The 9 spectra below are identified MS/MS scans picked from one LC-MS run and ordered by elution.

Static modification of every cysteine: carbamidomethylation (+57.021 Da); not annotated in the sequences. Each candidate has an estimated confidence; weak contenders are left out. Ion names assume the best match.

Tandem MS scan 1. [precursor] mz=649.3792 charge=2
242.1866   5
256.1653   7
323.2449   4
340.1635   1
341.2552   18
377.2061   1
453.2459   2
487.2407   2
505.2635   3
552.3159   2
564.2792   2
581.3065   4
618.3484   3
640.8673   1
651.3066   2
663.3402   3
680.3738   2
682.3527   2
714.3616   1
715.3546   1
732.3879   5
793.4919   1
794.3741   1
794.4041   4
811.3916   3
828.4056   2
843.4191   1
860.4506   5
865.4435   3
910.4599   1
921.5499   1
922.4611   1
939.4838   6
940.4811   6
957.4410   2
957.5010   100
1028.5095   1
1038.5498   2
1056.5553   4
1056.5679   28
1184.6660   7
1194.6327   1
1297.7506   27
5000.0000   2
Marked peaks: 957.5010 y8+; 1056.5679 y9+; 1297.7506 p+; 341.2552 b3+; 1184.6660 y10+; 940.4811 y8-NH3+; 939.4838 y8-H2O+; 242.1866 b2+; 732.3879 y6+; 860.4506 y7+; 323.2449 b3-H2O+; 581.3065 int PQNLQ; 505.2635 y4+; 618.3484 y5+; 682.3527 int PQNLQT; 1038.5498 y9-H2O+; 453.2459 int PQNL; 340.1635 int PQN; 377.2061 y3+; 843.4191 y7-NH3+; 640.8673 p-NH3++; 715.3546 y6-NH3+; 921.5499 b8+; 793.4919 b7+
Candidates, best first: {"LKVPQNLQTEK": 0.99}
Theoretical neutral mass: 1296.7402 Da | Mass error: +2.8 ppm | Residues the ladder does not order: T9-K11

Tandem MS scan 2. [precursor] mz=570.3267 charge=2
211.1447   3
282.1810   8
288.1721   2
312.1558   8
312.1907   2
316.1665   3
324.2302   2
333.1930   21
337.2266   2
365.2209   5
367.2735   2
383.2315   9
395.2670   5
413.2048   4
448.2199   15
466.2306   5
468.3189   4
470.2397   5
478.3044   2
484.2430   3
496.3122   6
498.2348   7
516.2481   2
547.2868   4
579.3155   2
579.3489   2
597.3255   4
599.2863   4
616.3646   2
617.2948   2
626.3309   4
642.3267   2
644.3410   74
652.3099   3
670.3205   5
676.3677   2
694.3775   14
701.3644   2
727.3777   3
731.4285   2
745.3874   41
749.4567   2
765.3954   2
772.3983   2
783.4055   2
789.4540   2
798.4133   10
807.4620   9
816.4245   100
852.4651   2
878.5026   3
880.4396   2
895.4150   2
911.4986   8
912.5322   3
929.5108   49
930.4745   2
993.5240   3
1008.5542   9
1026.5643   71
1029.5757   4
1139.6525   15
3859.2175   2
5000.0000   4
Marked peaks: 816.4245 y7+; 644.3410 y5+; 1026.5643 y9+; 929.5108 y8+; 745.3874 y6+; 333.1930 y2+; 1139.6525 p+; 448.2199 y3+; 798.4133 y7-H2O+; 1008.5542 y9-H2O+; 383.2315 int PIAT; 807.4620 b8+; 312.1558 int PVD; 282.1810 int PIA; 911.4986 y8-H2O+; 498.2348 int PVDW; 496.3122 b5+; 395.2670 b4+; 413.2048 int TPVD; 626.3309 y5-H2O+; 547.2868 y4+; 468.3189 a5+; 211.1447 b2+; 727.3777 y6-H2O+; 316.1665 y2-NH3+; 324.2302 b3+; 789.4540 b8-H2O+; 367.2735 a4+; 579.3489 int PIATPV; 478.3044 b5-H2O+
Candidates, best first: {"LPIATPVDWK": 0.99}
Theoretical neutral mass: 1138.6386 Da | Mass error: +0.2 ppm | Residues the ladder does not order: W9-K10

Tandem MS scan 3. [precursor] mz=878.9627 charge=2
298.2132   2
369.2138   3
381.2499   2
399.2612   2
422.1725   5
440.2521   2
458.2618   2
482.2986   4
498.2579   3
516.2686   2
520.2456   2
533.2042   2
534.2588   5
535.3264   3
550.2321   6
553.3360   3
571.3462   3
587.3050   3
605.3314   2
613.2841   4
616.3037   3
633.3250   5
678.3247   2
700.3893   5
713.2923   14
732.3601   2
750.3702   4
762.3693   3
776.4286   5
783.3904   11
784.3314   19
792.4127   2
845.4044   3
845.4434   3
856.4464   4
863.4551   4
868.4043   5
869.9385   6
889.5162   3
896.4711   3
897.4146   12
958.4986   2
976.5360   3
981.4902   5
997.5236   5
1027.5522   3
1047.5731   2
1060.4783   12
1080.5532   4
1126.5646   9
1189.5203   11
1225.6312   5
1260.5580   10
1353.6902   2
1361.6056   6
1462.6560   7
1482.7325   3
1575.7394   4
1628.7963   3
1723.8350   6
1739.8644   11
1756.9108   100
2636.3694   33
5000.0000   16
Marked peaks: 1756.9108 p+; 869.9385 p-H2O++; 868.4043 y8+; 981.4902 y9+; 776.4286 b7+; 1080.5532 y10+; 889.5162 b8+; 1628.7963 y15+
Candidates, best first: {"KNTGYLVLGFSDDISK": 0.90}
Theoretical neutral mass: 1755.9043 Da | Mass error: +3.7 ppm | Residues the ladder does not order: N2-L6, G9-K16

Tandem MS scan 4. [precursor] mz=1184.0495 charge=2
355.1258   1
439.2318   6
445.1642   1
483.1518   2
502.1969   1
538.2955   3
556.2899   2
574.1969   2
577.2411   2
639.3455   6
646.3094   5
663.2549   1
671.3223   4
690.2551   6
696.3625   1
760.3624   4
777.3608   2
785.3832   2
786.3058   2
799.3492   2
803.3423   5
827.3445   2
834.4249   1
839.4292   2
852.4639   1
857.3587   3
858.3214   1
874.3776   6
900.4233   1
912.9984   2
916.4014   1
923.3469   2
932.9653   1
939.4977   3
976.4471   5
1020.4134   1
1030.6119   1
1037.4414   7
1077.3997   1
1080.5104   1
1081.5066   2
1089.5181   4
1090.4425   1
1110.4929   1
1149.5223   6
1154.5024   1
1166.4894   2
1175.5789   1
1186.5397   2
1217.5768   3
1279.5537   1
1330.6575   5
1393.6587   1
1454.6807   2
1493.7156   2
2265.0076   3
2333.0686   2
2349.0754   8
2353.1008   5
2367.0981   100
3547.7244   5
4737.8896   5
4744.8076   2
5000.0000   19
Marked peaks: 2367.0981 p+; 1037.4414 b9+; 690.2551 b6+; 874.3776 b8+; 803.3423 b7+; 646.3094 y5+; 976.4471 y8+; 1330.6575 y11+; 1089.5181 y9+; 760.3624 y6+; 1217.5768 y10+; 857.3587 b8-NH3+; 786.3058 b7-NH3+; 1493.7156 y12+; 839.4292 y14++; 1020.4134 b9-NH3+
Candidates, best first: {"SCQENALAYLQLTDNNQQEK": 0.90}
Theoretical neutral mass: 2366.0809 Da | Mass error: +1.5 ppm | Residues the ladder does not order: S1-A6, T13-D14, N16-K20

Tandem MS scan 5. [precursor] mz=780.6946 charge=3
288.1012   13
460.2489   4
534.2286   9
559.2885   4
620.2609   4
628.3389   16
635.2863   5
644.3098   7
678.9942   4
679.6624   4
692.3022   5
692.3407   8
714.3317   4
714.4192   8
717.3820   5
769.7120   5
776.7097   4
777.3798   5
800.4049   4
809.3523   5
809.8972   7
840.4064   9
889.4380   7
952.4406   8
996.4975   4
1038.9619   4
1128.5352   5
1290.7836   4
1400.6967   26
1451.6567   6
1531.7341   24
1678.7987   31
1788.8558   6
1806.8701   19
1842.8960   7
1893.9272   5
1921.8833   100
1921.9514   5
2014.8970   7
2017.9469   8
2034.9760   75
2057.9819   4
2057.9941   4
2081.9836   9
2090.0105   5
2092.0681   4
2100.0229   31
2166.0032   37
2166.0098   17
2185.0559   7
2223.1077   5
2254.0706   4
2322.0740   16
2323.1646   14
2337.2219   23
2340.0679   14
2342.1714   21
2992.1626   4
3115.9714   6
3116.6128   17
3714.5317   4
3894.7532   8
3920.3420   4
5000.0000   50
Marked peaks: 1921.8833 y17+; 2034.9760 y18+; 1678.7987 y15+; 1400.6967 y13+; 1531.7341 y14+; 1806.8701 y16+; 2166.0098 y19+; 2340.0679 p+; 288.1012 b3-H2O+; 534.2286 b5+; 952.4406 y17-H2O++; 692.3407 y13-NH3++; 2017.9469 y18-NH3+; 644.3098 y12++; 889.4380 y8+; 1451.6567 b13+; 1788.8558 y16-H2O+; 809.3523 b7+; 460.2489 y4+; 678.9942 y18+++
Candidates, best first: {"SSMIDQFMLGHGFNSEVAQNK": 0.99}
Theoretical neutral mass: 2339.0675 Da | Mass error: -2.3 ppm | Residues the ladder does not order: G10-F13, N14-V17, A18-K21

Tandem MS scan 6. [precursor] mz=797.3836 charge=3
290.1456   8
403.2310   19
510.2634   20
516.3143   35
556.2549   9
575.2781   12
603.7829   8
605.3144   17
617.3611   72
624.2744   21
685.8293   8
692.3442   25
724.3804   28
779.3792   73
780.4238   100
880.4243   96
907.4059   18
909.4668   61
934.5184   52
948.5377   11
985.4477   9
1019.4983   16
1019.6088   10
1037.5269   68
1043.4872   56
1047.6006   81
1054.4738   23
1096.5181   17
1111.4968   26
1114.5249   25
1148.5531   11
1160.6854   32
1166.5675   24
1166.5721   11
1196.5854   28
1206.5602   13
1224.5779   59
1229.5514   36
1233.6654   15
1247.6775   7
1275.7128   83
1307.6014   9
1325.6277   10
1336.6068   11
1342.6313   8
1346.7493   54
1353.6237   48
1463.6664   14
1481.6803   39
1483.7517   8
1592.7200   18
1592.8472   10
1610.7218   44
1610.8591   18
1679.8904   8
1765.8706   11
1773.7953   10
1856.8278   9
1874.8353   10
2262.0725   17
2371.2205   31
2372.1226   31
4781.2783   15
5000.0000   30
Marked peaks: 780.4238 y6+; 617.3611 y5+; 1037.5269 y8+; 909.4668 y7+; 1224.5779 b11+; 1353.6237 b12+; 1610.7218 b14+; 1481.6803 b13+; 516.3143 y4+; 1196.5854 a11+; 1111.4968 b10+; 1166.5675 y9+; 1054.4738 b9+; 624.2744 b6+; 510.2634 y8-H2O++; 403.2310 y3+; 907.4059 b8+; 1592.7200 b14-H2O+; 1463.6664 b13-H2O+; 1206.5602 b11-H2O+; 575.2781 y9-NH3++; 1148.5531 y9-H2O+; 1336.6068 b12-NH3+; 1874.8353 b16+; 1773.7953 b15+; 1325.6277 a12+; 556.2549 b10++; 1856.8278 b16-H2O+; 290.1456 y2+; 603.7829 b11-H2O++; 1483.7517 y12+
Candidates, best first: {"AATDQHPWFGLEQEYTLLDR": 0.99}
Theoretical neutral mass: 2389.1339 Da | Mass error: -2.0 ppm | Residues the ladder does not order: A1-H6, P7-W8, D19-R20
Apparently also in the isolation window: VLTCHIPLLIDAYTSSSEELK (3+), giving 605.3144 y5+; 692.3442 y6+; 724.3804 b6+; 779.3792 y7+; 880.4243 y8+; 934.5184 b8+; 1043.4872 y9+; 1047.6006 b9+; 1114.5249 y10+; 1160.6854 b10+; 1229.5514 y11+; 1275.7128 b11+; 1342.6313 y12+; 1346.7493 b12+; 1610.8591 b14+

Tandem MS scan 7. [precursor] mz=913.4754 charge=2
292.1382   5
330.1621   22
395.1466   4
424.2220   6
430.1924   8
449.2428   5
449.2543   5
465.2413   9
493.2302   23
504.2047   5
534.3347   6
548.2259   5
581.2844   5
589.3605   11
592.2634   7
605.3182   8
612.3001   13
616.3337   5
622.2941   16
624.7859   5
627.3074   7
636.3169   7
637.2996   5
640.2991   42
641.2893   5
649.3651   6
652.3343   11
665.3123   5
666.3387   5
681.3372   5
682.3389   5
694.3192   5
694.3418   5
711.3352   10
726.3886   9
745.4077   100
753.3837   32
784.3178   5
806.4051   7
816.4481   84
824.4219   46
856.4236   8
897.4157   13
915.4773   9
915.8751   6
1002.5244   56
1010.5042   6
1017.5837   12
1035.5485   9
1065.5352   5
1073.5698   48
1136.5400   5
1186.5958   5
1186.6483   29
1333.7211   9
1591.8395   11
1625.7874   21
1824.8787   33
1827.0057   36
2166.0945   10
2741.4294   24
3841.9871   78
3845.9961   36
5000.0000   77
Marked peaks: 745.4077 y7+; 816.4481 y8+; 1002.5244 y9+; 1073.5698 y10+; 824.4219 b7+; 640.2991 b5+; 753.3837 b6+; 1186.6483 y11+; 493.2302 b4+; 330.1621 b3+; 622.2941 b5-H2O+; 612.3001 a5+; 1591.8395 y14-H2O+; 1333.7211 y12+; 806.4051 b7-H2O+; 1010.5042 b8+; 424.2220 int IYF
Candidates, best first: {"SEIYFIAWAPDTATIK": 0.90}
Theoretical neutral mass: 1824.9298 Da | Mass error: +3.5 ppm | Residues the ladder does not order: S1-I3, P10-K16

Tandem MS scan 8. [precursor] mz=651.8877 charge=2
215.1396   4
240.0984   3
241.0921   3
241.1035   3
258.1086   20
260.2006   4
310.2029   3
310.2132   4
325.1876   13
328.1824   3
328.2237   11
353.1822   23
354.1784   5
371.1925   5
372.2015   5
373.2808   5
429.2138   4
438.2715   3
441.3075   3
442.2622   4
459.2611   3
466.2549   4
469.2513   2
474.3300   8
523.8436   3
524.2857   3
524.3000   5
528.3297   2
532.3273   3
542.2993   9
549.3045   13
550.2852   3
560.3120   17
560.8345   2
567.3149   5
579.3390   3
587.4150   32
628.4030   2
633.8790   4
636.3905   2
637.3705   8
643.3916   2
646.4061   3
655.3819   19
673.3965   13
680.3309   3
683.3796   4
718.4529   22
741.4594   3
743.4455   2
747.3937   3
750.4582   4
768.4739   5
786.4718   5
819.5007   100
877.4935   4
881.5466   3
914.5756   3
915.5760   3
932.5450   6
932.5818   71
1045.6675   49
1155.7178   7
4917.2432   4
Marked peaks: 819.5007 y7+; 932.5818 y8+; 1045.6675 y9+; 587.4150 y5+; 353.1822 b3-H2O+; 718.4529 y6+; 258.1086 b2+; 328.2237 int ILT; 474.3300 y4+; 1155.7178 y10-H2O+; 371.1925 b3+; 373.2808 y3+; 567.3149 b5-H2O+; 215.1396 int LT; 310.2132 int ILT-H2O; 459.2611 int ILTM; 441.3075 int LTLL; 240.0984 b2-H2O+; 915.5760 y8-H2O+ iso1; 914.5756 y8-H2O+
Candidates, best first: {"EQILTMLTLLK": 0.99}
Theoretical neutral mass: 1301.7629 Da | Mass error: -1.5 ppm | Residues the ladder does not order: E1-Q2, L9-K11

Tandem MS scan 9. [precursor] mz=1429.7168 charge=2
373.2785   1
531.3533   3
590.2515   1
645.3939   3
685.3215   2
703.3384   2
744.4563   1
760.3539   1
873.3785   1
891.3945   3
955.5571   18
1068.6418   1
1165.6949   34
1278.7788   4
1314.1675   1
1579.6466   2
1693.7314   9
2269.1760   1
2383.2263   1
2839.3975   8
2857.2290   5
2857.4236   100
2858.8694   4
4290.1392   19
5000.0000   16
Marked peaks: 1165.6949 y11+; 955.5571 y9+; 1278.7788 y12+; 645.3939 y6+; 531.3533 y5+; 373.2785 y3+; 1068.6418 y10+; 744.4563 y7+
Candidates, best first: {"(ac)-M(ox)LEDLGM(ox)DEEEDVIPLPNVNSAILK": 0.90}
Theoretical neutral mass: 2857.3613 Da | Mass error: +20.2 ppm | Residues the ladder does not order: M1-V13, P17-N18, S21-A22, I23-K25

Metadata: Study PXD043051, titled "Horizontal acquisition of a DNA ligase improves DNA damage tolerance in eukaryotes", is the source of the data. The biological material was derived from Adineta vaga. Recorded for this sample: material: whole animal soluble protein extract. Enzyme: trypsin. Data acquired on timsTOF Pro.